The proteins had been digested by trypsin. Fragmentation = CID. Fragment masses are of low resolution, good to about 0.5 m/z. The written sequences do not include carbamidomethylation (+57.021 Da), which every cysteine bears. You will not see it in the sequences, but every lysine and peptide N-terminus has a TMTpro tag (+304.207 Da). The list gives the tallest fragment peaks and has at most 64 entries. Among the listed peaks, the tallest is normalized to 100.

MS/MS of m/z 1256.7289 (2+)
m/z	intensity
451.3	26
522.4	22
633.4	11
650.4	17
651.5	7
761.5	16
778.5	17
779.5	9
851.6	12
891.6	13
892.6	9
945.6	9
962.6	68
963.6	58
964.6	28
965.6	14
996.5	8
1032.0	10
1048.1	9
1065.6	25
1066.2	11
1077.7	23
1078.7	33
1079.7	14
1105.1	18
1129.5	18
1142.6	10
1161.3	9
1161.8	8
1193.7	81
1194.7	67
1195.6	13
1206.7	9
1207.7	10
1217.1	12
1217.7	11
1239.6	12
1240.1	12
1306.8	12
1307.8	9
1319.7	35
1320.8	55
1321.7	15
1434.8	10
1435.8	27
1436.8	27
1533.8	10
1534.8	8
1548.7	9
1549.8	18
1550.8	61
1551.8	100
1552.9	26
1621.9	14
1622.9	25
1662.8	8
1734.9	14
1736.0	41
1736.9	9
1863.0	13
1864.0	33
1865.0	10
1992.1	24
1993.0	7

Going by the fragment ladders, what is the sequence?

Precursor neutral mass is 2511.443 Da (m/z 1256.7289, charge state 2+).

y ladder from the C-terminus, baseline water + proton = 19.018:
y1 451.3: +432.3 = K(+304.21)
y2 522.4: +71.1 = A
y3 650.4: +128.0 = Q
y4 778.5: +128.1 = Q
y5 891.6: +113.1 = L/I
y6 962.6: +71.0 = A
y7 1077.7: +115.1 = D
y8 1206.7: +129.0 = E
y9 1319.7: +113.0 = L/I
y10 1434.8: +115.1 = D
y11 1548.7: +113.9 = N
Subtracting the last y ion from MH+: 963.8 = residues left unassigned

b series, N-terminal end first, starting from the mass of a proton (1.007):
b2 851.6: +850.6 = a gap that fits K(+304.21) + N, after taking off the terminal +304.21 (order open)
b4 1078.7: +227.1 = a gap that fits A + R, or L/I + N, or Q + V (order open)
b5 1193.7: +115.0 = D
b6 1306.8: +113.1 = L/I
b7 1435.8: +129.0 = E
b8 1550.8: +115.0 = D
b9 1621.9: +71.1 = A
b10 1734.9: +113.0 = L/I
b11 1863.0: +128.1 = Q
Remainder from the last b ion to MH+ minus water: 631.4 = residues left unassigned

Joining the ladders at b 851.6 and y 1548.7: 113.2 = L/I

The steps fix <850.6>LNDLEDALQQAK, where a mass stands for residues that they leave open. Any L could be I.

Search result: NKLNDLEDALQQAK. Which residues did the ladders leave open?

850.6: [TMTpro]-NK[TMTpro], 850.552 by calculation
Total: 2511.448 Da calculated, 2511.443 Da from the precursor.

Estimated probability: 99%
Peak labels:
1193.7 → b5
962.6 → y6
1194.7 → b5+i
1550.8 → b8
1319.7 → y9
1078.7 → b4
1436.8 → b7+i
1435.8 → b7
451.3 → y1
1077.7 → y7
522.4 → y2
650.4 → y3
778.5 → y4
761.5 → y4-17
1079.7 → b4+i
1621.9 → b9
1734.9 → b10
1863.0 → b11
891.6 → y5
851.6 → b2
1306.8 → b6
633.4 → y3-17
1434.8 → y10
1533.8 → b8-17
892.6 → y5+i
1548.7 → y11
1307.8 → b6+i
1206.7 → y8
779.5 → y4+i
945.6 → y6-17
996.5 → b12^2
1534.8 → b8-17+i
651.5 → y3+i